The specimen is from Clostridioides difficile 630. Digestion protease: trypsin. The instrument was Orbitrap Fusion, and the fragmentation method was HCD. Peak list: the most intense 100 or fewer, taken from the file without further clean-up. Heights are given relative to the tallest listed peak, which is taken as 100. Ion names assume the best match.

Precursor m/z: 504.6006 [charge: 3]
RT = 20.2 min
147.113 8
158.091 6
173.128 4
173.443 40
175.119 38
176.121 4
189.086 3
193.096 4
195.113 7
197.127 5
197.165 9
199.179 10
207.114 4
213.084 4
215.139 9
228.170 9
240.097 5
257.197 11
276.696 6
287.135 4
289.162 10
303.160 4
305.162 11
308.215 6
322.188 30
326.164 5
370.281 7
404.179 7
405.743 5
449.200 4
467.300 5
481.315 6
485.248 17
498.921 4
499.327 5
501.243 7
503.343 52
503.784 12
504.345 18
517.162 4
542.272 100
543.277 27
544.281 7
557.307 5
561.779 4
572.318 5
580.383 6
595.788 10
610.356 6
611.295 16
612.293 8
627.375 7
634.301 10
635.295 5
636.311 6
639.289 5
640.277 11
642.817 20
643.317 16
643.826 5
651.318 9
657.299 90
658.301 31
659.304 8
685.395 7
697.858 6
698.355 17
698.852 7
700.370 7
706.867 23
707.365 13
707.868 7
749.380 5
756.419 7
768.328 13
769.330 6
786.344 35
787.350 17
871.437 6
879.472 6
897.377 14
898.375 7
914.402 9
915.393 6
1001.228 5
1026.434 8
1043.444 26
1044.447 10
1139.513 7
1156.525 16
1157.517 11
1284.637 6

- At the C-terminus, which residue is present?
  R (arginine).

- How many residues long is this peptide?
  Number of residues: 12.

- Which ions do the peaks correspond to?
  * 175.119 = y1 +R
* 322.188 = y2 +F
* 485.248 = y3 +Y
* 542.272 = y4 +G
* 657.299 = y5 +D
* 786.344 = y6 +E
* 914.402 = y7 +Q
* 1043.444 = y8 +E
* 1156.525 = y9 +I
* 1284.637 = y10 +K
* 642.817 = y10++
* 706.867 = y11++ +K
* 228.170 = b2 +VK
* 158.091 = y1-NH3
* 305.162 = y2-NH3
* 639.289 = y5-H2O
* 640.277 = y5-NH3
* 768.328 = y6-H2O
* 897.377 = y7-NH3
* 1139.513 = y9-NH3
* 634.301 = y10-NH3++
* 697.858 = y11-H2O++
* 698.355 = y11-NH3++
* 580.383 = b5-H2O
* 498.921 = parent-NH3+++
* 257.197 = internal KK
* 370.281 = internal KKI
* 499.327 = internal KKIE
* 176.121 = y1 iso1
* 543.277 = y4 iso1
* 544.281 = y4 iso2
* 643.317 = y10++ iso1
* 658.301 = y5 iso1
* 659.304 = y5 iso2
* 698.852 = y11-NH3++ iso1
* 707.365 = y11++ iso1
* 707.868 = y11++ iso2
* 769.330 = y6-H2O iso1
* 787.350 = y6 iso1
* 898.375 = y7-NH3 iso1
* 1044.447 = y8 iso1

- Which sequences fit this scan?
  VKKIEQEDGYFR
Confidence: very high, 99%

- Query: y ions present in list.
  y1, y2, y3, y4, y5, y6, y7, y8, y9, y10 and y11.

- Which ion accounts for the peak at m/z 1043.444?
  m/z 1043.444 is assigned as y8, that is, the last 8 residues (EQEDGYFR), charge 1+.